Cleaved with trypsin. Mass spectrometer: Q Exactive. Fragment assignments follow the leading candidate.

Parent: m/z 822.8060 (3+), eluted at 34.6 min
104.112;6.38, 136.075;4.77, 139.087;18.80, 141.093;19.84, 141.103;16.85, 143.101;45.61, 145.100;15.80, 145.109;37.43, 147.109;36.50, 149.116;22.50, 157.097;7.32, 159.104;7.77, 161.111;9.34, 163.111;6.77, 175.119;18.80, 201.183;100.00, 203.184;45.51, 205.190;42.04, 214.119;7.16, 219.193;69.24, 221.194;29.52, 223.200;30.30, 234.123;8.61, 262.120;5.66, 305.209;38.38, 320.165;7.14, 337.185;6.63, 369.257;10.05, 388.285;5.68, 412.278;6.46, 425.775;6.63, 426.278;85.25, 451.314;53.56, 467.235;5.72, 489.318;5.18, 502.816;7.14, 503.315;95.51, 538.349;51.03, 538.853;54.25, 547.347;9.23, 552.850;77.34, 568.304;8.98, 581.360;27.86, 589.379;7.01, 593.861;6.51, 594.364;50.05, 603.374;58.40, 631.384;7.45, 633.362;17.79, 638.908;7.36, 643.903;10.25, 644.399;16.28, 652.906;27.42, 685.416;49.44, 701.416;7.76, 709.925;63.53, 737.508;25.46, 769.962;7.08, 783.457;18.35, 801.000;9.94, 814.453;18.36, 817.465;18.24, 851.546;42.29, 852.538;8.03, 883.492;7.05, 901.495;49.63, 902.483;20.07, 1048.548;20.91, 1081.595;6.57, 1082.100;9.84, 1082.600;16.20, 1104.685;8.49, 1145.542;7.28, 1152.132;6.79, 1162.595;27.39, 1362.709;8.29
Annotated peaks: 451.31 [y1] | 538.35 [y2] | 685.42 [y3] | 814.45 [y4] | 901.50 [y5] | 1048.55 [y6] | 1162.60 [y7] | 1362.71 [y9] | 737.51 [b1] | 369.26 [b1 2+] | 851.55 [b2] | 426.28 [b2 2+] | 503.32 [b4 2+] | 1104.69 [b5] | 552.85 [b5 2+] | 603.37 [b6 2+] | 652.91 [b7 2+] | 709.93 [b8 2+] | 783.46 [b9 2+] | 594.36 [b6-H2O 2+] | 643.90 [b7-H2O 2+] | 644.40 [b7-NH3 2+] | 701.42 [b8-NH3 2+] | 157.10 [internal GV] | 568.30 [internal PGVTVN] | 305.21 [tag ion]
Candidate sequences:
1) (+304.21)-K(+304.21)NPGVTVNFSEFSK(+304.21) (confidence 99%)
Mods: an iTRAQ 8-plex tag on the N-terminus, an iTRAQ 8-plex tag on K1 and an iTRAQ 8-plex tag on K14 | Formula: C91[13C]21H180N27[15N]3O31 | Calculated mass: 2465.4046 Da | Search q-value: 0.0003 | Organism: Ctenopharyngodon idella | Precursor neutral mass: 2465.396 Da | Stretches of unproven order: P3-G4